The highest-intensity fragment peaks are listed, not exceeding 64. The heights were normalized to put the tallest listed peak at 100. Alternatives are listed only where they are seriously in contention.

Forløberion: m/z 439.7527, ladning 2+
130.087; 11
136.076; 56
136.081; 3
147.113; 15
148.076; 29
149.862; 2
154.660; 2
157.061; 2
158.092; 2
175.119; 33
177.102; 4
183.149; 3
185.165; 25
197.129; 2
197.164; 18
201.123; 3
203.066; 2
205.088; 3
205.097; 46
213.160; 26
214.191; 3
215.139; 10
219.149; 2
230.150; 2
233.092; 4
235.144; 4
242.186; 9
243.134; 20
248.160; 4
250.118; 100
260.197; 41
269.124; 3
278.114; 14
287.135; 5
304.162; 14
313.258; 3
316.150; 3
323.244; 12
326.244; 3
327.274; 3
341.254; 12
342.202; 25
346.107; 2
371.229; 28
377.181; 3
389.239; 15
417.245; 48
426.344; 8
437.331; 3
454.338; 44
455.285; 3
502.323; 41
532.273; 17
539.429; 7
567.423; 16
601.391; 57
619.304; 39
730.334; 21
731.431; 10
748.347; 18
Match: (cam)-GYVIELK
ID confidence: 0.75
Other contenders: none found
Observed mass: 877.491 Da
Fragment assignments:
mz,ion
250.118,a2
601.391,y5
136.076,immonium Y
502.323,y4
260.197,y2
619.304,b5
371.229,y3-H2O
213.160,internal-VI
185.165,internal-VI-CO
342.202,internal-VIE
243.134,internal-IE
389.239,y3
147.113,y1
278.114,b2
130.087,y1-NH3
215.139,internal-IE-CO
242.186,y2-H2O
377.181,b3
455.285,internal-VIEL

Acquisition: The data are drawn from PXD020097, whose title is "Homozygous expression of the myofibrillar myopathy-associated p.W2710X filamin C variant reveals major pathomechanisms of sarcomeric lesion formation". This one is from Mus musculus. The sample: material: soleus muscle fiber sarcoplasm, laser-microdissected; extract: tryptic digest. Protease for the digest: trypsin. Spectrometer: Q Exactive.